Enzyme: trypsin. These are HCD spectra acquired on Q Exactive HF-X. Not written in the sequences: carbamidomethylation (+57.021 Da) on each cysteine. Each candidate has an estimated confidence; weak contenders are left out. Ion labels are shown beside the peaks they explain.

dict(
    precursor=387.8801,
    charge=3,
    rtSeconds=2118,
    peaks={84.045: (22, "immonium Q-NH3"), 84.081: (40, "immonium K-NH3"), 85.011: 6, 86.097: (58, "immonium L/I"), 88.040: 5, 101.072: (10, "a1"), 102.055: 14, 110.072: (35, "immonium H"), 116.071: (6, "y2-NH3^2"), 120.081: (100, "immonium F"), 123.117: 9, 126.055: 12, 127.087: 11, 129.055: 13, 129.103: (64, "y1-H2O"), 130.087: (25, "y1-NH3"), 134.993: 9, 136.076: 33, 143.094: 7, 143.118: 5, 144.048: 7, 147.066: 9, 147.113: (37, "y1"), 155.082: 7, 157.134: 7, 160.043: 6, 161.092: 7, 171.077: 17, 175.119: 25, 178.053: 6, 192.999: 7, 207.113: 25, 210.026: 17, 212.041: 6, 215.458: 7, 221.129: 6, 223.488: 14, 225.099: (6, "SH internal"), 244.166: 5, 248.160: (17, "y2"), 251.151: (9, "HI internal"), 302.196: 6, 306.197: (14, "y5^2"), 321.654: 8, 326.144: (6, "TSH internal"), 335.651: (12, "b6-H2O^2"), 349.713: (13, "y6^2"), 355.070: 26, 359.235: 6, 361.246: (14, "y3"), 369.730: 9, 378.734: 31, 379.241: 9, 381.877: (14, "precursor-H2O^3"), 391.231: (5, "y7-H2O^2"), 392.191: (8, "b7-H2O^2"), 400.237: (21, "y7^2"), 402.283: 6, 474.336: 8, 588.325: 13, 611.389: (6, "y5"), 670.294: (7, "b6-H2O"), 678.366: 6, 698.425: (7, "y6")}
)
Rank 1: QSFTSHILTK [0.99]
Modified residues: none | Calculated mass: 1160.6190 Da | Matched intensity: 56% | Bond coverage: 6 of 9 | Precursor neutral mass: 1160.618 Da | Stretches of unproven order: Q1-F3, H6-I7